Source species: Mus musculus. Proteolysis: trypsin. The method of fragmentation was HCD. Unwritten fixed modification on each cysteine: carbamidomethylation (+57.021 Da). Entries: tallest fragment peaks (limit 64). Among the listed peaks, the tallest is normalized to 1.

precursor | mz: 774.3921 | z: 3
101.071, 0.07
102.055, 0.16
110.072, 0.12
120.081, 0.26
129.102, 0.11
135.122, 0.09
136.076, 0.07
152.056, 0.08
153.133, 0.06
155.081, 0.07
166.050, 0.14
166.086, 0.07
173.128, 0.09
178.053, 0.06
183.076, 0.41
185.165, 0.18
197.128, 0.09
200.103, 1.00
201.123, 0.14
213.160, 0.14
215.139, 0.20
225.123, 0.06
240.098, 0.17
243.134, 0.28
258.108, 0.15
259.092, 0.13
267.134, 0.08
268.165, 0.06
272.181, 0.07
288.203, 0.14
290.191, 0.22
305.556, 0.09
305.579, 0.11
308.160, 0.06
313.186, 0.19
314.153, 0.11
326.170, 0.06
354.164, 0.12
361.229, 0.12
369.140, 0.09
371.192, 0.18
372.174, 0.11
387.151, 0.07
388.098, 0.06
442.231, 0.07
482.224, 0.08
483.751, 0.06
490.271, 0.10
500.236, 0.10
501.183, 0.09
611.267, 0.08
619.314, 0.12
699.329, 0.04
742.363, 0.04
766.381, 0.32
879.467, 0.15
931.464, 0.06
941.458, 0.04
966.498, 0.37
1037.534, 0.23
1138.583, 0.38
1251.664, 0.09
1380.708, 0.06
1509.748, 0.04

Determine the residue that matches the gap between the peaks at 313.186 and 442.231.
The peaks are 129.045 apart, matching glutamate (E) with residue mass 129.043.

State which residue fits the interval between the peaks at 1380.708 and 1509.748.
For a gap of 129.040, the match is glutamate (E), with residue mass 129.043.

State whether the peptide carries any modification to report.
Yes, specifically a heavy SILAC label on K20.

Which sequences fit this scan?
AQLEQELEELTASLFEEAHK(+6)
Est. probability: 99%

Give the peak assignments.
200.103 b(2)
183.076 b(2)-NH3
1138.583 y(10)
966.498 y(8)
766.381 y(6)
243.134 int. LE
120.081 immonium F
1037.534 y(9)
290.191 y(2)
215.139 int. LT
313.186 b(3)
371.192 int. QLE
240.098 int. EQ-H2O
102.055 immonium E
879.467 y(7)
258.108 int. EQ
201.123 int. SL
259.092 int. EE
354.164 int. ELE-H2O
110.072 immonium H
361.229 y(3)
619.314 y(5)
372.174 int. ELE
500.236 int. LEQE
490.271 y(4)
173.128 int. SL-CO
197.128 int. LT-H2O
135.122 y(1)-H2O
1251.664 y(11)
369.140 int. EQE-H2O
101.071 immonium Q
272.181 y(2)-H2O
442.231 b(4)
387.151 int. EQE
225.123 int. LE-H2O
153.133 y(1)
1380.708 y(12)
483.751 y(8)²⁺
931.464 y(16)-H2O²⁺
941.458 b(8)
699.329 b(6)
1509.748 y(13)

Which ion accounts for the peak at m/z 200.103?
At m/z 200.103 the ion is b(2), which denotes the first 2 residues (AQ), charge 1+.

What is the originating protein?
Guanine nucleotide exchange factor for Rab-3A (Rab3il1, Q8VDV3), residues 106 to 125.